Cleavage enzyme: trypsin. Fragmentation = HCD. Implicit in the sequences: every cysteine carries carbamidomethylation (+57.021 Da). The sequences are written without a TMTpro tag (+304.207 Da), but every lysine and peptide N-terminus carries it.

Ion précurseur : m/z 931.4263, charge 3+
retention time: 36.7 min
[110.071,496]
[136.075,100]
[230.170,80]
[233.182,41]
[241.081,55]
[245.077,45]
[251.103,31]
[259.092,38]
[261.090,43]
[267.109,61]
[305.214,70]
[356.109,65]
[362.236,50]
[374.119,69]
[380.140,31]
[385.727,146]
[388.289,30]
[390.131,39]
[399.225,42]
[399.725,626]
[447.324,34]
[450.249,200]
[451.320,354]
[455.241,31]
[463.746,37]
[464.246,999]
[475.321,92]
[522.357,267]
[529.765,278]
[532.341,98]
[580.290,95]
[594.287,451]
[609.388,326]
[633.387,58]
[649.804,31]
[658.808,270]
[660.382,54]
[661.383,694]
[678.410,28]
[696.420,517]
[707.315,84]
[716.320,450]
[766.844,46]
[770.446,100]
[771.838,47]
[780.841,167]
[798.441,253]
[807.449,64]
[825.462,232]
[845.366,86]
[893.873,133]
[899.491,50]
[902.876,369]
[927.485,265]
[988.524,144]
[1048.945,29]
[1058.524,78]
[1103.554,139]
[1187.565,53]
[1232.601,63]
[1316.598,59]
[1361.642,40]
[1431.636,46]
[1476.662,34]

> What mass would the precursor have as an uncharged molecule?
2791.257 Da [(m/z − 1.00728) × 3].

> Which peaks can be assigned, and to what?
451.320 is y1 +K, 522.357 is y2 +A, 609.388 is y3 +S, 696.420 is y4 +S, 825.462 is y5 +E, 988.524 is y6 +Y, 1103.554 is y7 +D, 1232.601 is y8 +E, 1361.642 is y9 +E, 1476.662 is y10 +D, 362.236 is b1 +G, 475.321 is b2 +L, 532.341 is b3 +G, 661.383 is b4 +E, 798.441 is b5 +H, 399.725 is b5^2, 927.485 is b6 +E, 464.246 is b6^2, 1058.524 is b7 +M, 529.765 is b7^2, 1187.565 is b8 +E, 594.287 is b8^2, 1316.598 is b9 +E, 658.808 is b9^2, 1431.636 is b10 +D, 716.320 is b10^2, 780.841 is b11^2 +E, 845.366 is b12^2 +E, 902.876 is b13^2 +D, 678.410 is y4-H2O, 807.449 is y5-H2O, 455.241 is b6-H2O^2, 649.804 is b9-H2O^2, 707.315 is b10-H2O^2, 771.838 is b11-H2O^2, 893.873 is b13-H2O^2, 447.324 is a2, 633.387 is a4, 770.446 is a5, 899.491 is a6, 241.081 is int. EE-H2O, 245.077 is int. ED, 259.092 is int. EE, 261.090 is int. EM, 267.109 is int. EH, 356.109 is int. EED-H2O, 374.119 is int. EED, 390.131 is int. EME, 110.071 is immonium H, 136.075 is immonium Y, 305.214 is intact tag

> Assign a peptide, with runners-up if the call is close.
{"GLGEHEMEEDEEDYESSAK": "99%"}